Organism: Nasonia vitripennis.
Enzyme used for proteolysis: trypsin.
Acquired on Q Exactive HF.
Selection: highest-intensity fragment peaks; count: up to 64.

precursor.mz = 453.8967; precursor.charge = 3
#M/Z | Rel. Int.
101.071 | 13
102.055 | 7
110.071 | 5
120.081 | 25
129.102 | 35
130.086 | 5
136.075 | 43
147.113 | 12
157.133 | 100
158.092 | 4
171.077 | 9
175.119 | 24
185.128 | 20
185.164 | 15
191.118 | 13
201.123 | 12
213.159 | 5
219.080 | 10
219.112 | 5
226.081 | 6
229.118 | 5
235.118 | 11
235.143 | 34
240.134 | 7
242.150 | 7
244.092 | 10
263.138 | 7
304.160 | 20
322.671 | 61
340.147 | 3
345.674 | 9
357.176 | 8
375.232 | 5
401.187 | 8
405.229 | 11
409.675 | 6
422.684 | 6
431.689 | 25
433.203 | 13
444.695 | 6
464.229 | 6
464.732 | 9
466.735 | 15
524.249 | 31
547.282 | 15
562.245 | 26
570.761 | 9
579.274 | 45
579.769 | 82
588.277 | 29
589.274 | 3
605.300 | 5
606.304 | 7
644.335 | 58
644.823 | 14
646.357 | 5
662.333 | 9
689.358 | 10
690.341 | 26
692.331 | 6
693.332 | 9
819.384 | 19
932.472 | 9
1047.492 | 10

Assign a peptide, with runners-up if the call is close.
ALQDLEKEEER
Posterior probability: 99%
Also possible: -

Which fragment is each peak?
175.119 y1 +R, 304.160 y2 +E, 433.203 y3 +E, 562.245 y4 +E, 690.341 y5 +K, 345.674 y5++, 819.384 y6 +E, 932.472 y7 +L, 466.735 y7++, 1047.492 y8 +D, 524.249 y8++, 588.277 y9++ +Q, 644.823 y10++ +L, 185.128 b2 +AL, 158.092 y1-NH3, 401.187 y6-H2O++, 579.274 y9-H2O++, 579.769 y9-NH3++, 157.133 a2, 201.123 int(DL-CO), 229.118 int(DL), 242.150 int(LQ), 244.092 int(QD), 357.176 int(LQD), 101.071 imm Q, 102.055 imm E

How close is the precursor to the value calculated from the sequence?
The calculated m/z is 453.8965, so the error is +0.4 ppm.

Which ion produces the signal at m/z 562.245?
m/z: 562.245 | Ion: y4 | Description: the last 4 residues (EEER), charge 1+